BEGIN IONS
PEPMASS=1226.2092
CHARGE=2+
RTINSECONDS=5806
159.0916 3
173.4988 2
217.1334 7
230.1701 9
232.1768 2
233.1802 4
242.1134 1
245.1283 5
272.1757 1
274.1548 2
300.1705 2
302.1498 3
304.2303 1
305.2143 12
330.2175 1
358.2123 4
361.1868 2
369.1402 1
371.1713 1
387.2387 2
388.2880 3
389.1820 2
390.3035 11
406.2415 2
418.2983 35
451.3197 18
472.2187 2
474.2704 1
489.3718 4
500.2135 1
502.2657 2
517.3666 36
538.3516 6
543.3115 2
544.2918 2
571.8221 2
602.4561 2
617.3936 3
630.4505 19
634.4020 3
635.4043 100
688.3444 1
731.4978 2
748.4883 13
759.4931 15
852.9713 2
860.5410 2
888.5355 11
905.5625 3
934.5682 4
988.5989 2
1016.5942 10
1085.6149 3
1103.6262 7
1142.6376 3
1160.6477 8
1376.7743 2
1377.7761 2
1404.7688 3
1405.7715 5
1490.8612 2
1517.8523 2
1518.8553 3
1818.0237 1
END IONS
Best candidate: (tmtpro)-LVIEEQSGPFIWIPSK(tmtpro)
P(correct): 99%
Modified residues: a TMTpro tag on the N-terminus and a TMTpro tag on K16; Molecular formula: C104[13C]14H185N21[15N]4O30; Theoretical neutral mass: 2450.4070 Da; Explained intensity: 87%; Backbone bonds with an ion: 14 of 15; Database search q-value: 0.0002; From protein: Disks large homolog 2 (Dlg2, Q63622); Protein's organism: Rattus norvegicus; Neutral mass: 2450.404 Da
Labelled peaks:
- 159.09: imm(W)
- 217.13: int. PF-CO
- 242.11: int. SGP
- 245.13: int. PF
- 272.18: int. IW-CO
- 300.17: int. IW
- 302.15: int. GPF
- 305.21: tag ion
- 358.21: int. PFI
- 389.18: int. SGPF
- 390.30: a1
- 418.30: b1
- 451.32: y1
- 489.37: a2
- 517.37: b2
- 538.35: y2
- 544.29: int. PFIW
- 602.46: a3
- 617.39: y3-H2O
- 630.45: b3
- 635.40: y3
- 731.50: a4
- 748.49: y4
- 759.49: b4
- 860.54: a5
- 888.54: b5
- 934.57: y5
- 988.60: a6
- 1016.59: b6
- 1085.61: b7-H2O
- 1103.63: b7
- 1142.64: b8-H2O
- 1160.65: b8
- 1376.77: a10
- 1377.78: a10 isotope
- 1404.77: b10
- 1405.77: b10 isotope
- 1517.85: b11
- 1518.86: b11 isotope

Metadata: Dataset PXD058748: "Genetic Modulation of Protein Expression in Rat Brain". The biological material was derived from Rattus norvegicus. Conditions of this sample: material: whole brain. Cleaved with trypsin. Instrument used: Orbitrap Fusion. Fragmentation used: HCD.